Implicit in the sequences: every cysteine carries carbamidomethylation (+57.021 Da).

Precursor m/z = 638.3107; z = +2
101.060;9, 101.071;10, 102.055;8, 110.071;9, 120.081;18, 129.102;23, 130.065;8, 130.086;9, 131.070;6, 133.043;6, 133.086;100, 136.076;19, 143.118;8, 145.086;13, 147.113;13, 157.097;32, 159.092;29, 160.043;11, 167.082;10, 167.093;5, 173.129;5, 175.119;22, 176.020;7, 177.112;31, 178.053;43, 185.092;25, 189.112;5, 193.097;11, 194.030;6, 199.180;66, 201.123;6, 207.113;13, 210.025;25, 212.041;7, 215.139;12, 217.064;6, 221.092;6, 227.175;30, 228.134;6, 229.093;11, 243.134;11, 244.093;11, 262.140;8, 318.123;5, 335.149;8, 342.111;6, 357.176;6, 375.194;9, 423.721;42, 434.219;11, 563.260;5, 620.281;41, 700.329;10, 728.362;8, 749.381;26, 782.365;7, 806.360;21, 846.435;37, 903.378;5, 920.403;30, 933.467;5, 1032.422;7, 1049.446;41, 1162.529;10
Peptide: ILENWGEVCR (99%)
Modifications: only the fixed ones; Formula: C55H86N16O17S; Calculated monoisotopic mass: 1274.6078 Da; Precursor error: -0.7 ppm; Explained intensity: 33%; Bond coverage: 9 of 9; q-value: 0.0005
Ions assigned:
* 102.055 = immonium E
* 133.043 = immonium C(cam)
* 159.092 = immonium W
* 175.119 = y1
* 199.180 = a2
* 227.175 = b2
* 318.123 = y2-NH3
* 335.149 = y2
* 357.176 = internal LEN
* 434.219 = y3
* 563.260 = y4
* 620.281 = y5
* 806.360 = y6
* 903.378 = y7-NH3
* 920.403 = y7
* 1032.422 = y8-NH3
* 1049.446 = y8
* 1162.529 = y9

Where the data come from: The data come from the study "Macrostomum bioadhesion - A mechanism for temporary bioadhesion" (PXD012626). The sample was obtained from Macrostomum lignano. Sample details: strain: DV1; material: adhesive footprints. The digest was prepared with trypsin. Acquired on Q Exactive with HCD.